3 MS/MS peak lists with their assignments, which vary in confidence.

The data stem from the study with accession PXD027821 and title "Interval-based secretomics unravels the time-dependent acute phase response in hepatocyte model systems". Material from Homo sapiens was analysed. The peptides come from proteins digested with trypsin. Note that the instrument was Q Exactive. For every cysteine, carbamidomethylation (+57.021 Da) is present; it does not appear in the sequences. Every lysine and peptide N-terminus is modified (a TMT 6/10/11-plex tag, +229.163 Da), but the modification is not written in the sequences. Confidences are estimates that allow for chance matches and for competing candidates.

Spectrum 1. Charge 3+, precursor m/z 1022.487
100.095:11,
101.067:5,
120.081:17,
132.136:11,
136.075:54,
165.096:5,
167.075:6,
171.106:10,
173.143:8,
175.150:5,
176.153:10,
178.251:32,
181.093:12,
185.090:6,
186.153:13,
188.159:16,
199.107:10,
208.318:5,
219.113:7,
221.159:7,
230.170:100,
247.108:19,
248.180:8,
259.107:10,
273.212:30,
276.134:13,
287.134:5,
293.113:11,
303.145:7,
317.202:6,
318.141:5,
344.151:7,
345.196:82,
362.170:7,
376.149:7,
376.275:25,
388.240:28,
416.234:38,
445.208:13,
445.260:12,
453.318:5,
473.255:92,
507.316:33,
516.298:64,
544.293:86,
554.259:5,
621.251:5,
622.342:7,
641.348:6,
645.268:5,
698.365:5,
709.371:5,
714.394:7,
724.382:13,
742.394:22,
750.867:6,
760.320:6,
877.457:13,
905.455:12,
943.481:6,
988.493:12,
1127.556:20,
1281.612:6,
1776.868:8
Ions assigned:
- y1 +K, 376.275
- y2 +M, 507.316
- y3 +D, 622.342
- y4 +S, 709.371
- y6 +FS, 943.481
- y8 +PS, 1127.556
- b1 +D, 345.196
- b2 +A, 416.234
- b3 +G, 473.255
- b4 +A, 544.293
- b5 +P, 641.348
- b6 +T, 742.394
- b7 +Y, 905.455
- b6-H2O, 724.382
- b8-CH4SO, 988.493
- a1, 317.202
- a2, 388.240
- a3, 445.260
- a4, 516.298
- a6, 714.394
- a7, 877.457
- int PS, 185.090
- int PT, 199.107
- int FQ, 276.134
- int YE, 293.113
- int PTY, 362.170
- int PSFSSD, 621.251
- imm(F), 120.081
- imm(Y), 136.075
- intact tag, 230.170
Assignment: DAGAPTYM[Oxidation]YEFQYRPSFSSDMK (prob. 99%)
Matched intensity: 72%
Residues whose order the peaks leave open: M8-R14, P15-S16, F17-S18

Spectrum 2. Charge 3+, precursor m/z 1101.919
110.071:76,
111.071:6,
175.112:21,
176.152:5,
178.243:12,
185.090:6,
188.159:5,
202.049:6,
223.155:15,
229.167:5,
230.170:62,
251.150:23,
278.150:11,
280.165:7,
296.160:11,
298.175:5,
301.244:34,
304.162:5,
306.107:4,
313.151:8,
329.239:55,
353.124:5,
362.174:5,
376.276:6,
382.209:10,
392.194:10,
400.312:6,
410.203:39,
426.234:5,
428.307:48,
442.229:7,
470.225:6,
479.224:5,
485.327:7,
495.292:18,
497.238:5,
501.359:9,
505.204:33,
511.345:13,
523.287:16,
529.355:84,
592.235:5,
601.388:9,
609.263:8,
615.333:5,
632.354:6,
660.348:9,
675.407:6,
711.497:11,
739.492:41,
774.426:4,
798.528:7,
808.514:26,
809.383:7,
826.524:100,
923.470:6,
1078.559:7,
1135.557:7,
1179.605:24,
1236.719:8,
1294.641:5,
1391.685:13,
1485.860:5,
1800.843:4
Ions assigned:
- y2 +ER, 304.162
- y4 +SW[Dioxidation], 609.263
- y6 +TV, 809.383
- y9 +GVL, 1078.559
- y10 +T, 1179.605
- y11 +D, 1294.641
- y12 +P, 1391.685
- b1 +V, 329.239
- b2 +V, 428.307
- b3 +T, 529.355
- b5 +PL, 739.492
- b6 +S, 826.524
- b12, 1485.860
- y3-NH3, 505.204
- y4-NH3, 592.235
- b3-H2O, 511.345
- b6-H2O, 808.514
- a1, 301.244
- a2, 400.312
- a3, 501.359
- a5, 711.497
- a6, 798.528
- int LH-CO, 223.155
- int LH, 251.150
- int PPT-H2O, 278.150
- int VTP-H2O, 280.165
- int PPT, 296.160
- int VTP, 298.175
- int SW[Dioxidation], 306.107
- int PTN, 313.151
- int PPTN, 410.203
- int PTNL, 426.234
- int PDTGV, 470.225
- int PPTNL, 523.287
- int PPTNLH, 660.348
- imm(H), 110.071
- intact tag, 230.170
Assignment: VVTPLSPPTNLHLEANPDTGVLTVSW[Dioxidation]ER (prob. 40%)

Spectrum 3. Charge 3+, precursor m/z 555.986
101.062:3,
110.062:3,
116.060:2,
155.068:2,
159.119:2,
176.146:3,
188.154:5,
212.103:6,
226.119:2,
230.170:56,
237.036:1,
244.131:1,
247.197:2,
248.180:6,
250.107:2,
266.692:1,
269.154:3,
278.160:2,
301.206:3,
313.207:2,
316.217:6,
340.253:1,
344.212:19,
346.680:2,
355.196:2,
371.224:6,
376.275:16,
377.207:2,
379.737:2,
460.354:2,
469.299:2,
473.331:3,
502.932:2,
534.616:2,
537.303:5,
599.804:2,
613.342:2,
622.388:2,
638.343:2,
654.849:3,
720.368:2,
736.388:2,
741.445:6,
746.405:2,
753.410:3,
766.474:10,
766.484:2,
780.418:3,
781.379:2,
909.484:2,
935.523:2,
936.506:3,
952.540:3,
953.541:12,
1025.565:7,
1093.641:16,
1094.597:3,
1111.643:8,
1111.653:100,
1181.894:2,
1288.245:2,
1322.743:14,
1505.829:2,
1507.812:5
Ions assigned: no assignments
Assignment: unassigned